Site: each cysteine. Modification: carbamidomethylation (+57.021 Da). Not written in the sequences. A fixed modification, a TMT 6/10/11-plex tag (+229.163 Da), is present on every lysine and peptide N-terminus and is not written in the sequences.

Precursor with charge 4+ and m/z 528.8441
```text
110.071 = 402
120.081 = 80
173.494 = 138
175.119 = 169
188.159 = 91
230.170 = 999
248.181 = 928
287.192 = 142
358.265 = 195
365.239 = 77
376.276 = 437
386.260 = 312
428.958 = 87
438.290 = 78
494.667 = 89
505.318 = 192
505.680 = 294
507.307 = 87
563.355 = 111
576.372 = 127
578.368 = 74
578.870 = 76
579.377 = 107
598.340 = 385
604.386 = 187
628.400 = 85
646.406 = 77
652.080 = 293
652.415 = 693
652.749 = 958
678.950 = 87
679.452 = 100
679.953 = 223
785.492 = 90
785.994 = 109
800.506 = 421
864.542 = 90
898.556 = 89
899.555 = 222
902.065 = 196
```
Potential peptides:
1. GVPDKKPVVEK (99%)
Modified residues: only the fixed ones
Elemental formula: C86[13C]16H174N18[15N]4O24
Theoretical neutral mass: 2111.3490 Da
Precursor mass error: -0.8 ppm
Share of listed intensity explained: 39%
Cleavages seen: 7 of 10
Neutral mass: 2111.347 Da
Order not shown by the fragments: P3-D4, P7-V8
Fragment annotation: [(376.276, "y1"), (505.318, "y2"), (604.386, "y3"), (800.506, "y5"), (505.680, "y7+++"), (576.372, "y9+++"), (287.192, "b1"), (386.260, "b2"), (598.340, "b4"), (438.290, "b6+++"), (358.265, "a2"), (230.170, "cleaved tag")]

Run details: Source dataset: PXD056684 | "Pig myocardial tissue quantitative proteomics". The origin of the sample is Sus scrofa domesticus. Experimental condition: strain: Large White; material: myocardial tissue. Peptides were generated by digestion with trypsin. Data were collected with HCD fragmentation on Orbitrap Fusion.